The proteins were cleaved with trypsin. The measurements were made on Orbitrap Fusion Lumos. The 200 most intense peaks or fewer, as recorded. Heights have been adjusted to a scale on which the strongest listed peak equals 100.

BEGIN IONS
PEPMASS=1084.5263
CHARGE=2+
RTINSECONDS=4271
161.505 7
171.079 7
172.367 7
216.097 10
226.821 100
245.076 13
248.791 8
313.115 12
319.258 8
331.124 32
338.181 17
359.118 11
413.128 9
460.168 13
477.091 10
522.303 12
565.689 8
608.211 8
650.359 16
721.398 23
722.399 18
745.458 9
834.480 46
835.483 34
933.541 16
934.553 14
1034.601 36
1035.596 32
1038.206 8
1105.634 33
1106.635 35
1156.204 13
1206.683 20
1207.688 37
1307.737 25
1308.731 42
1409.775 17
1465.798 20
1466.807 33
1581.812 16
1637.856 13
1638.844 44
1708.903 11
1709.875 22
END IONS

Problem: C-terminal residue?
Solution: Arginine, symbol R.

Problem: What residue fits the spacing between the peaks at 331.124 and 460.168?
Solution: The residue mass of glutamate (E) is 129.043, which matches the gap of 129.044.

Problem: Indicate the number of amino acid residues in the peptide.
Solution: Its length is 21 residues.

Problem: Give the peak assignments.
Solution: y(2) +YR (338.181) | y(4) +AI (522.303) | y(5) +Q (650.359) | y(6) +A (721.398) | y(7) +L (834.480) | y(8) +V (933.541) | y(9) +T (1034.601) | y(10) +A (1105.634) | y(11) +T (1206.683) | y(12) +T (1307.737) | y(14) +GT (1465.798) | y(16) +GD (1637.856) | y(17) +A (1708.903) | b(2) +TN (216.097) | b(3) +D (331.124) | b(4) +E (460.168) | b(3)-H2O (313.115) | internal DE (245.076) | internal NDE (359.118) | y(6) isotope (722.399) | y(7) isotope (835.483) | y(9) isotope (1035.596) | y(10) isotope (1106.635) | y(14) isotope (1466.807)

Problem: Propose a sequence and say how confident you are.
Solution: TNDEAGDGTTTATVLAQAIYR
Conf.: very strong, 99%

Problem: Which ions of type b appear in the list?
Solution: b2, b3 and b4.

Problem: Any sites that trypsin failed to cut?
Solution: No missed cleavages.

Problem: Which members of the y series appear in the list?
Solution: y2, y4, y5, y6, y7, y8, y9, y10, y11, y12, y14, y16 and y17.